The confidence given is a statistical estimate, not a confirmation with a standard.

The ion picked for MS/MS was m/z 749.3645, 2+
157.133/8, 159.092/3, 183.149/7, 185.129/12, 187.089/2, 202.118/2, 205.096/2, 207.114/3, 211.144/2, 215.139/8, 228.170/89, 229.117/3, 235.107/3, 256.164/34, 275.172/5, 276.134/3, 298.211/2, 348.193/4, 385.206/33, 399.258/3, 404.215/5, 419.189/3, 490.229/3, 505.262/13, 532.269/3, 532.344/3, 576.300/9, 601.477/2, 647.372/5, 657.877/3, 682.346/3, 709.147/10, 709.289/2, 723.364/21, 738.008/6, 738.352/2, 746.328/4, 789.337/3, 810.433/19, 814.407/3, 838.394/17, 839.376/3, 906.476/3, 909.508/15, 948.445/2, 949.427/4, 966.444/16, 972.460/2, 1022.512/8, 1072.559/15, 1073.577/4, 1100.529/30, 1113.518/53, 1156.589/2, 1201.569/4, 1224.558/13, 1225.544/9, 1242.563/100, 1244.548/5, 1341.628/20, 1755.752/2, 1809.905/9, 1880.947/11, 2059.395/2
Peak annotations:
- y2, 275.172
- y3, 404.215
- y4, 505.262
- y5, 576.300
- y6, 723.364
- y7, 838.394
- y8, 966.444
- y9, 1113.518
- y10, 1242.563
- y11, 1341.628
- b2, 256.164
- b3, 385.206
- b4, 532.269
- y8-18, 948.445
- y8-17, 949.427
- y10-18, 1224.558
- y10-17, 1225.544
- a2, 228.170
- int(VE), 229.117
- int(FQ), 276.134
Hits:
#1 [+57.0215]-VVEFQDFATEQK (prob. 75%)
#2 another sequence or form (prob. 25%)
Neutral mass: 1496.714 Da

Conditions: In terms of species, the sample is from Flavobacterium johnsoniae. Sample conditions: strain: CJ1827 (streptomycin-resistant derivative of ATCC 17061); material: cell lysate; medium: Casitone Yeast Extract (CYE); extract: anti-GFP co-immunoprecipitation after DSSO cross-linking. Digestion protease: trypsin. Which instrument? Q Exactive Plus. Fragment m/z values are singly charged equivalents where a charge could be assigned, and as recorded otherwise.